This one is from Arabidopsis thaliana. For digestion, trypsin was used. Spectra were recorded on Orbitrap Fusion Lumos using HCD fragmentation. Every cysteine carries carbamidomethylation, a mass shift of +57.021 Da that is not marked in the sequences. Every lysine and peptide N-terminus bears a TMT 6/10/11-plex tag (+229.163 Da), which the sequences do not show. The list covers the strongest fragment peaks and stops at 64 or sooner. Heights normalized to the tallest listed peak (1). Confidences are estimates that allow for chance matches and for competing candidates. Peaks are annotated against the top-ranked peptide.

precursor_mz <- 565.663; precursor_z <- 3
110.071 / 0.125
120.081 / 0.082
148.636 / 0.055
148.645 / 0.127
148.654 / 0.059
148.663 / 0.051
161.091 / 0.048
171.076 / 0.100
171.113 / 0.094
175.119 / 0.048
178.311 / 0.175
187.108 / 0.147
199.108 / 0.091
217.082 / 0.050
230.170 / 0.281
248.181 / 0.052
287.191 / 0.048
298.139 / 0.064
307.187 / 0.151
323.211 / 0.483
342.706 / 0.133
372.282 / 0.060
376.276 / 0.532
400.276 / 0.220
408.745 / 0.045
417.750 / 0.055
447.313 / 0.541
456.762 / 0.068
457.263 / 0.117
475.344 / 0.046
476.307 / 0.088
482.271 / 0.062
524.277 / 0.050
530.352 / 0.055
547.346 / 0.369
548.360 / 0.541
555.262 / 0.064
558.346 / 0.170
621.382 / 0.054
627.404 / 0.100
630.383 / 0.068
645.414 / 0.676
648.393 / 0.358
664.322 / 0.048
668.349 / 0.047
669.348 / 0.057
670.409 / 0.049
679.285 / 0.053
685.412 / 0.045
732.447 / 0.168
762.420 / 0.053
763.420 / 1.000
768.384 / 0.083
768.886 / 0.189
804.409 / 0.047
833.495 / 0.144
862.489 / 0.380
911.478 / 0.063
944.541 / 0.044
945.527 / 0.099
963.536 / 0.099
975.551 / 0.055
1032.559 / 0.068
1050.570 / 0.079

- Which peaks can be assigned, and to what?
  376.276: y1, 447.313: y2, 548.360: y3, 645.414: y4, 323.211: y4^2, 732.447: y5, 833.495: y6, 287.191: b1, 400.276: b2, 547.346: b3, 648.393: b4, 763.420: b5, 862.489: b6, 963.536: b7, 1050.570: b8, 530.352: y3-18, 627.404: y4-18, 630.383: b4-18, 945.527: b7-18, 1032.559: b8-18, 372.282: a2, 171.113: internal PT-28, 199.108: internal PT, 217.082: internal TN(deam), 120.081: immonium F, 230.170: intact tag

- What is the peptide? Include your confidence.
  GIFTN(deam)VTSPTAK (0.99)

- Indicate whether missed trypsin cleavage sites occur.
  It has none.

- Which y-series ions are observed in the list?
  y1, y2, y3, y4, y5 and y6.

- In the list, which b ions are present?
  b1, b2, b3, b4, b5, b6, b7 and b8.

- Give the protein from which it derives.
  Sedoheptulose-1,7-bisphosphatase, chloroplastic (At3g55800, P46283), residues 308 to 319 (not unique: other genes encoding it, 1).